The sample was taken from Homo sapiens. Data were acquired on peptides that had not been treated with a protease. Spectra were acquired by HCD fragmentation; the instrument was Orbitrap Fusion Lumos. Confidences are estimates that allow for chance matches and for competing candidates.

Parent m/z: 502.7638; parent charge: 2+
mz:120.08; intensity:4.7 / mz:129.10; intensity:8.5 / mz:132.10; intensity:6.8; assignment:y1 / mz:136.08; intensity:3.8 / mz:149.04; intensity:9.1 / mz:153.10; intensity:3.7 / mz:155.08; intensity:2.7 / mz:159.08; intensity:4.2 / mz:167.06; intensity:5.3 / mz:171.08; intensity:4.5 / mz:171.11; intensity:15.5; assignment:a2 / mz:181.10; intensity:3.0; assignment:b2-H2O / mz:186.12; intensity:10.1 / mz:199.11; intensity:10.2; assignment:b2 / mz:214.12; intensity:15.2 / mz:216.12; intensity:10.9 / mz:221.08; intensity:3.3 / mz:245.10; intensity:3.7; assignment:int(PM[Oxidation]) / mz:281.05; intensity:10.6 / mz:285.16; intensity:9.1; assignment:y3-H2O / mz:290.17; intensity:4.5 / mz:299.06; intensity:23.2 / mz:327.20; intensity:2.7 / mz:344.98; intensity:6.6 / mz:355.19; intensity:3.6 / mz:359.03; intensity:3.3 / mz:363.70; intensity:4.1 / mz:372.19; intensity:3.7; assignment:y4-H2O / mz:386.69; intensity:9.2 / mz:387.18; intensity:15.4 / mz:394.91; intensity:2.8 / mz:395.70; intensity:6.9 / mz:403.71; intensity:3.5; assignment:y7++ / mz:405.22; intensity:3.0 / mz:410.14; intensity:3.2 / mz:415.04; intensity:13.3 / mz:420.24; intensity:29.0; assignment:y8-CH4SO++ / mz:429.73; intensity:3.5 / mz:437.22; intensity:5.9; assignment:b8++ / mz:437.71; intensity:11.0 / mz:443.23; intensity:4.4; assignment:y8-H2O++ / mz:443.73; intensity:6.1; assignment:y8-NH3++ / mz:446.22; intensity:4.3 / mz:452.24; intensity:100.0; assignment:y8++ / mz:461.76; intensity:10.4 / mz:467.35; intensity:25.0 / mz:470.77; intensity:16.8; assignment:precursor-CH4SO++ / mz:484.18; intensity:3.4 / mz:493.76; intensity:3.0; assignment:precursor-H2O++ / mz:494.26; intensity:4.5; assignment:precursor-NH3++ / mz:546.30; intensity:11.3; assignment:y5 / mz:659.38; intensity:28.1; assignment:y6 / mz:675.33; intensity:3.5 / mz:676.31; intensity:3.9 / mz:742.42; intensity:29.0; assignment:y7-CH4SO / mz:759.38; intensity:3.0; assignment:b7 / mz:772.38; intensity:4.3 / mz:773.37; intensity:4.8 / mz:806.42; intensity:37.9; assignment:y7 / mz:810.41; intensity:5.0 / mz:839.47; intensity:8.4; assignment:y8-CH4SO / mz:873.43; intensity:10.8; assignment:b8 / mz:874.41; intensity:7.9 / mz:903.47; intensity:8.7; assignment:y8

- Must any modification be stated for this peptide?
  Yes. Present: oxidation on M3.

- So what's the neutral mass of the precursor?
  Taking the proton mass 1.00728 off the m/z and then multiplying by 2 gives 1003.513 Da.

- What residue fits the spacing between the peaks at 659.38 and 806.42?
  Delta = 147.04; match: methionine (M) with oxidation (residue mass 147.04).

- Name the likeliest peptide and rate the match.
  TPM[Oxidation]LRSGNL
Conf.: confident

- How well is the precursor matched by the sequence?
  Calculated m/z 502.7633 implies an error of +1.0 ppm.

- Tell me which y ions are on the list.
  y1, y5, y6, y7 and y8.

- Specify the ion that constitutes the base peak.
  Ion: y8++. m/z: 452.24. Corresponds to the last 8 residues (PMLRSGNL), charge 2+.

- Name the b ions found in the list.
  b2, b7 and b8.